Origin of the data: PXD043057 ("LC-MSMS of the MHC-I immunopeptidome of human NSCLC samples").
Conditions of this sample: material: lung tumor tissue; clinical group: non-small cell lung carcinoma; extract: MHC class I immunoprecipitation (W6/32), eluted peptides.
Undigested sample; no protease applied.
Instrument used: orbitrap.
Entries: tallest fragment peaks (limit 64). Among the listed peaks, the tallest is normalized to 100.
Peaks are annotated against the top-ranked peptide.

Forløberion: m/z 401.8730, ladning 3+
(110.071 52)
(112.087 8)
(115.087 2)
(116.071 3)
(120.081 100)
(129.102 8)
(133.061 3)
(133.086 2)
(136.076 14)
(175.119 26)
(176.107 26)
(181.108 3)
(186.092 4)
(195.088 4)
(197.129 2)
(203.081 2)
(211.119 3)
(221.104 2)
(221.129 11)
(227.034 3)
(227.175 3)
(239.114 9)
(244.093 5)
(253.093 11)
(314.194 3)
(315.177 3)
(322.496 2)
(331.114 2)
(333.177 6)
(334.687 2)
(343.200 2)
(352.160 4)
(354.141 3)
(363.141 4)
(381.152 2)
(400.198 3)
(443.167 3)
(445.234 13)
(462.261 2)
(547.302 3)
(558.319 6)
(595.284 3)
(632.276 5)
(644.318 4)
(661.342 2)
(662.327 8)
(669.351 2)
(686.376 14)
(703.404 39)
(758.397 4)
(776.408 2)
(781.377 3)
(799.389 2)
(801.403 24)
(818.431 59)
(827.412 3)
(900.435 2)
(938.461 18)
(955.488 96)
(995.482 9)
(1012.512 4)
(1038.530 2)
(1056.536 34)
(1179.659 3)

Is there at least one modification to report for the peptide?
None to report.

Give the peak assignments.
110.071 = imm H, 112.087 = imm R-NH3, 120.081 = imm F, 175.119 = y1, 211.119 = int(TH-CO), 221.104 = int(TH-H2O), 221.129 = a2, 239.114 = int(TH), 244.093 = int(DQ), 253.093 = int(HD), 314.194 = y2-NH3, 354.141 = int(THD), 381.152 = int(HDQ), 445.234 = y3-NH3, 462.261 = y3, 558.319 = y4-NH3, 686.376 = y5-NH3, 703.404 = y5, 801.403 = y6-NH3, 818.431 = y6, 938.461 = y7-NH3, 955.488 = y7, 1038.530 = y8-H2O, 1056.536 = y8

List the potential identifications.
FTHDQIMRR, confident